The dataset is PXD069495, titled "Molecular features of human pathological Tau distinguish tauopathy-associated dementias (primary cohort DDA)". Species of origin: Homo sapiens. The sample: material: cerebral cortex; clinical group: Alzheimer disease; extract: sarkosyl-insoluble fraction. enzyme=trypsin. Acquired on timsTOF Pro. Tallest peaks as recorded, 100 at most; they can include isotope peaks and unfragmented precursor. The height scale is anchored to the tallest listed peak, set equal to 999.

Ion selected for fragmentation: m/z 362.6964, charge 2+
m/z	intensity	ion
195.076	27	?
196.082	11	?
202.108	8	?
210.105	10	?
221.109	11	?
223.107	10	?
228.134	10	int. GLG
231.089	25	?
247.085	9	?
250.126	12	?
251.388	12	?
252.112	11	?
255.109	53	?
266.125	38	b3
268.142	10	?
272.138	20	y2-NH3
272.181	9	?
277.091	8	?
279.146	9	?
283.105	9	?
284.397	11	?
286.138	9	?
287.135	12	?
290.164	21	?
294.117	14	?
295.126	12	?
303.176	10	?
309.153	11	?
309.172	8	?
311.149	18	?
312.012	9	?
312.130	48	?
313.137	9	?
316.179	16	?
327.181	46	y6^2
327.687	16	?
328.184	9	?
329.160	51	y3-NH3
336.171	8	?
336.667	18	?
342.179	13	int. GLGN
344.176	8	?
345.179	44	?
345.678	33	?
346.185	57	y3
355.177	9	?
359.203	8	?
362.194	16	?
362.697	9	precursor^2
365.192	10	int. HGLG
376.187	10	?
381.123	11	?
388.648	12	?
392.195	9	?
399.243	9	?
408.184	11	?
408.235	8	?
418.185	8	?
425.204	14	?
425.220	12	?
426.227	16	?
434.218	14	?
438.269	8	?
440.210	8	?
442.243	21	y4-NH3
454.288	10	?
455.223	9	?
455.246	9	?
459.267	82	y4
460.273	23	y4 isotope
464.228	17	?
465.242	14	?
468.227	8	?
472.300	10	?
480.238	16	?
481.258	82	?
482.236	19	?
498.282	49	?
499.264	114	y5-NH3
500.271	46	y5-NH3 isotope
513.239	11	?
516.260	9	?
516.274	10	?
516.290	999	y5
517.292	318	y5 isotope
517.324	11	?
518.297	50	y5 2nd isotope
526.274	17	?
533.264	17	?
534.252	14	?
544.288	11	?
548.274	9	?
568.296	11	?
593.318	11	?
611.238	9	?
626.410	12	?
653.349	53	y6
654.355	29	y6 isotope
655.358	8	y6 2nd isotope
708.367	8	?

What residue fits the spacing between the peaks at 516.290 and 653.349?
The match is histidine (H): gap 137.059, residue mass 137.059.

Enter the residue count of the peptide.
Peptide length = 7 residues.

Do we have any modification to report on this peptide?
None to report.

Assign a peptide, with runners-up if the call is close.
AHGLGNR
ID confidence: probable

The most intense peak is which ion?
Ion: y5. m/z: 516.290. Corresponds to the last 5 residues (GLGNR), charge 1+.